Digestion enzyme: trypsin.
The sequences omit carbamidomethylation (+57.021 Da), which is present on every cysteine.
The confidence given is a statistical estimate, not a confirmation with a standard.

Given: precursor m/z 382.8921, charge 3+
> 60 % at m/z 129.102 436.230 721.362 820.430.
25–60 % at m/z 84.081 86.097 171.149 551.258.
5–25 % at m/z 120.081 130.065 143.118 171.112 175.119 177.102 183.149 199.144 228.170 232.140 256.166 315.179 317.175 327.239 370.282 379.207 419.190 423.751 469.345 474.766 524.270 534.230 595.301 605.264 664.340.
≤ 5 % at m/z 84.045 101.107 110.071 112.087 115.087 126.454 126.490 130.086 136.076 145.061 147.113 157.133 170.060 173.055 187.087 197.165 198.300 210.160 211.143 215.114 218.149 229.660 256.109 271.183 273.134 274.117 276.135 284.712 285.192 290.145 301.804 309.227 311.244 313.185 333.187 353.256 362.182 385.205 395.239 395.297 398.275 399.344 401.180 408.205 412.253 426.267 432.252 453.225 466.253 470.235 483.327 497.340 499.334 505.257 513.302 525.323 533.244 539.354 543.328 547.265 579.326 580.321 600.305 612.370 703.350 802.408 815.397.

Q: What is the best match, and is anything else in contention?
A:
- VVKVGIN(deam)GFGR (0.99)

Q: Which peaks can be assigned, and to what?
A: 84.081 -> immonium K-NH3, 86.097 -> immonium L/I, 101.107 -> immonium K, 112.087 -> immonium R-NH3, 120.081 -> immonium F, 143.118 -> internal-GI-CO, 145.061 -> internal-N(deam)G-CO, 171.112 -> internal-GI, 171.149 -> a2, 173.055 -> internal-N(deam)G, 175.119 -> y1, 199.144 -> b2, 215.114 -> y2-NH3, 228.170 -> internal-VK, 232.140 -> y2, 276.135 -> y5^2, 285.192 -> internal-KVG, 309.227 -> b3-H2O, 327.239 -> b3, 362.182 -> y3-NH3, 379.207 -> y3, 385.205 -> internal-VGIN(deam), 398.275 -> internal-KVGI, 436.230 -> y4, 466.253 -> y9-NH3^2, 474.766 -> y9^2, 483.327 -> b5, 534.230 -> y5-NH3, 551.258 -> y5, 664.340 -> y6, 721.362 -> y7, 820.430 -> y8

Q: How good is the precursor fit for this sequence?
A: m/z (calc) = 382.8925; error = -1.1 ppm.